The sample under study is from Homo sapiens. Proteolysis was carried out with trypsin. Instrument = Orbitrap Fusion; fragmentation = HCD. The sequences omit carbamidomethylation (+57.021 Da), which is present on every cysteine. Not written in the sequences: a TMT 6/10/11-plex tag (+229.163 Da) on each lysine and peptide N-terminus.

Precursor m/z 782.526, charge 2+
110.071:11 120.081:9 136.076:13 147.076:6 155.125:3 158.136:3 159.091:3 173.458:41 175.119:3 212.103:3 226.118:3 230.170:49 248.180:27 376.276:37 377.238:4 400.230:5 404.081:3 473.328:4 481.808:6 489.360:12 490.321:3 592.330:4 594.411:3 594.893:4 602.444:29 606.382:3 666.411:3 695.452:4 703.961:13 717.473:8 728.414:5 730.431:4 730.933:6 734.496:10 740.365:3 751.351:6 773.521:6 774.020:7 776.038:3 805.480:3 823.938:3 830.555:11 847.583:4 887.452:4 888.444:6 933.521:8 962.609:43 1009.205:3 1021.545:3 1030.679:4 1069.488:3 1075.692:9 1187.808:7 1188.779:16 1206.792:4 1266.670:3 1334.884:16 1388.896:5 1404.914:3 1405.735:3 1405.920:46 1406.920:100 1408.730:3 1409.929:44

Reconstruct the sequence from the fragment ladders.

In neutral form, the 2+ precursor at m/z 782.526 has a mass of 1563.037 Da.

The y series goes from the C-terminus, and its starting value is water plus a proton (19.018):
y1 376.276: +357.258 = K(+229.16)
y2 489.360: +113.084 = L/I
y3 602.444: +113.084 = L/I
y4 717.473: +115.029 = D
y5 830.555: +113.082 = L/I
y6 1187.808: +357.253 = K(+229.16)
Spacing between the final y ion and MH+: 376.24 = F with the terminal +229.16

From a start of one proton (1.007), the b ions read from the N-terminal end:
b1 377.238: +376.231 = F with the terminal +229.16
b2 734.496: +357.258 = K(+229.16)
b3 847.583: +113.087 = L/I
b4 962.609: +115.026 = D
b5 1075.692: +113.083 = L/I
b6 1188.779: +113.087 = L/I
Delta (MH+ - H2O - last b): 357.26 = K(+229.16)

FKLDILK matches; calculated mass 1563.037 Da. The ladders do not distinguish L from I.

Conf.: high, 99%
Labelled peaks: 120.081 = immonium F | 230.170 = intact tag | 376.276 = y1 | 377.238 = b1 | 481.808 = b4^2 | 489.360 = y2 | 594.411 = y6^2 | 594.893 = b6^2 | 602.444 = y3 | 717.473 = y4 | 734.496 = b2 | 773.521 = parent-H2O^2 | 774.020 = parent-NH3^2 | 830.555 = y5 | 847.583 = b3 | 962.609 = b4 | 1075.692 = b5 | 1187.808 = y6 | 1188.779 = b6